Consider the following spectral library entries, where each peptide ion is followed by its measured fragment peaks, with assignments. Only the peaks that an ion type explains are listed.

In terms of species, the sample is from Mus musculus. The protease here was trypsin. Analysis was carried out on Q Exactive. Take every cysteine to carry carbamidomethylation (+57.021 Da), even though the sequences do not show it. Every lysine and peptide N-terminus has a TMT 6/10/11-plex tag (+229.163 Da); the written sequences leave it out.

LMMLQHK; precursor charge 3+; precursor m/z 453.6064
* 101.071 | 20 [imm. Q]
* 104.053 | 16 [imm. M]
* 110.072 | 57 [imm. H]
* 230.170 | 58 [intact tag]
* 257.171 | 57 [y2++]
* 312.687 | 22 [y3-NH3++]
* 315.259 | 7 [a1+]
* 343.254 | 24 [b1+]
* 376.276 | 97 [y1+]
* 377.742 | 3 [y4++]
* 446.300 | 4 [a2+]
* 447.602 | 3 [prec-H2O+++]
* 447.932 | 32 [prec-NH3+++]
* 474.295 | 68 [b2+]
* 513.335 | 79 [y2+]
* 577.341 | 11 [a3+]
* 605.336 | 100 [b3+]
* 623.381 | 3 [y3-H2O+]
* 624.368 | 25 [y3-NH3+]
* 641.395 | 9 [y3+]
* 690.423 | 8 [a4+]
* 718.420 | 47 [b4+]
* 818.483 | 6 [a5+]
* 846.477 | 23 [b5+]
Match probability: 0.99